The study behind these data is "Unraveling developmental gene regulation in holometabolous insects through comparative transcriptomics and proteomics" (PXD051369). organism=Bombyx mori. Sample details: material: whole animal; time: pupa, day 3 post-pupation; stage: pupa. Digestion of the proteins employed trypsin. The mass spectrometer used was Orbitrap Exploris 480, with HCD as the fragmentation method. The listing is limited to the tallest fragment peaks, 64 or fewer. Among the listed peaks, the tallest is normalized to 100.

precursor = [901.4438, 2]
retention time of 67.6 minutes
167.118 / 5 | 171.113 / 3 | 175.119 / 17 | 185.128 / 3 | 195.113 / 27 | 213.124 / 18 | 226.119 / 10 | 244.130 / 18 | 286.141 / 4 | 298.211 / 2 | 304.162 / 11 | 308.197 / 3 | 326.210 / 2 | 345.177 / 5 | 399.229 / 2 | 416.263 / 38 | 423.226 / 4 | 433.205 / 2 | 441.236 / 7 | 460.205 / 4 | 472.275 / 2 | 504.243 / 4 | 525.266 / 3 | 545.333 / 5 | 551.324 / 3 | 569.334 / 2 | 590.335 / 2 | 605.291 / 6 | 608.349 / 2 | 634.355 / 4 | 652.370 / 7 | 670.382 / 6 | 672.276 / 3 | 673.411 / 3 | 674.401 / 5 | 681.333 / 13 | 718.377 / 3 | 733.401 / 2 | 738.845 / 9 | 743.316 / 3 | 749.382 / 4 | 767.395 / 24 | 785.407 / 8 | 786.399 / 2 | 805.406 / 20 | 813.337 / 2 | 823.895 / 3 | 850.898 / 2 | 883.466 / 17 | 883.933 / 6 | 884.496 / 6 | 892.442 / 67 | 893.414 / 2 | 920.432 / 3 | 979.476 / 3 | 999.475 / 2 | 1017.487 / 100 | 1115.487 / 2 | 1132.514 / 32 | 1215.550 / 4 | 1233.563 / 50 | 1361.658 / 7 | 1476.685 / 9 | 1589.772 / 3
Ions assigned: {"175.119": "y1 +R", "304.162": "y2 +E", "433.205": "y3 +E", "504.243": "y4 +A", "605.291": "y5 +T", "718.377": "y6 +L", "805.406": "y7 +S", "920.432": "y8 +D", "1017.487": "y9 +P", "1132.514": "y10 +D", "1233.563": "y11 +T", "1361.658": "y12 +K", "681.333": "y12^2", "1476.685": "y13 +D", "738.845": "y13^2", "1589.772": "y14 +I", "823.895": "y15^2 +G", "213.124": "b2 +(ac)-LG", "326.210": "b3 +I", "441.236": "b4 +D", "569.334": "b5 +K", "670.382": "b6 +T", "785.407": "b7 +D", "999.475": "y9-H2O", "1115.487": "y10-NH3", "1215.550": "y11-H2O", "195.113": "b2-H2O", "308.197": "b3-H2O", "423.226": "b4-H2O", "551.324": "b5-H2O", "652.370": "b6-H2O", "767.395": "b7-H2O", "979.476": "b9-H2O", "185.128": "a2", "298.211": "a3", "892.442": "prec-H2O^2", "171.113": "int. GI", "244.130": "int. DK", "286.141": "int. GID", "345.177": "int. DKT", "460.205": "int. DKTD"}
Candidate peptides: {"(ac)-LGIDKTDPDSLTAEER": "85%"}
Modifications: acetylation on the N-terminus
Calculated monoisotopic mass: 1800.8741 Da
Precursor mass error: -0.6 ppm
Share of listed intensity explained: 80%
Bonds covered: 15 of 15
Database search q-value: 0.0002
Order taken from the database: none